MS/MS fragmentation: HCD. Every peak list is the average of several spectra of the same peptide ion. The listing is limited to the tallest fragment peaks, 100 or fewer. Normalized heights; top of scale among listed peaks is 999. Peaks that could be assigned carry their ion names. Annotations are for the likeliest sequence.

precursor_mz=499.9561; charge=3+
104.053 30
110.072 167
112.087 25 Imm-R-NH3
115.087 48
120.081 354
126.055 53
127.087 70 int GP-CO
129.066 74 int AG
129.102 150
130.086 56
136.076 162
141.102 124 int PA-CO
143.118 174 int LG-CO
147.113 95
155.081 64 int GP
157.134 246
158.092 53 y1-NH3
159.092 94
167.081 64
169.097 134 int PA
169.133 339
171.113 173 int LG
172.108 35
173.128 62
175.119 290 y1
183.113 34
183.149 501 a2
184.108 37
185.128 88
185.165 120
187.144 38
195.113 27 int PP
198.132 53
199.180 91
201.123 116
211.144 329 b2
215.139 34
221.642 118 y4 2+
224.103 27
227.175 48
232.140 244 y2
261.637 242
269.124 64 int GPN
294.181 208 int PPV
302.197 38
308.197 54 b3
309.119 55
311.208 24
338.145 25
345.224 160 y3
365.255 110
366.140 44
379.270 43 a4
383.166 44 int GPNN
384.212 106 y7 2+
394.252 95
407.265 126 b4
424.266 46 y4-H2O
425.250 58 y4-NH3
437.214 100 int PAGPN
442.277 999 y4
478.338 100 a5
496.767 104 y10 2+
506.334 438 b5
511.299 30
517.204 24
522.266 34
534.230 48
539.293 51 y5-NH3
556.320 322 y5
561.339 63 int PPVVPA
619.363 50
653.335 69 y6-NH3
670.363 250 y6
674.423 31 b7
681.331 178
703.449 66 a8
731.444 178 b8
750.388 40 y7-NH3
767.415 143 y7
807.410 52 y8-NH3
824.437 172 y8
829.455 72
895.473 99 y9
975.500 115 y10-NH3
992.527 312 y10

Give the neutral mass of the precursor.
(m/z − 1.00728) × 3 = 1496.846 Da.

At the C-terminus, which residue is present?
Arginine, symbol R.

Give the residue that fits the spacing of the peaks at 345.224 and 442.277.
That is a gap of 97.053, so it matches proline (P) (residue mass 97.053).

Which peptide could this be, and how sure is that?
LPPVVPAGPNNPLGR - near certain, 99%

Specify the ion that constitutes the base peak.
Peak m/z 442.277 -> y4: the last 4 residues (PLGR), charge 1+.

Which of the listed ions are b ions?
b2, b3, b4, b5, b7 and b8.

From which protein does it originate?
Probable L,D-transpeptidase YnhG (ynhG, P76193), residues 164 to 178.

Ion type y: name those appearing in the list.
y1, y2, y3, y4, y5, y6, y7, y8, y9 and y10.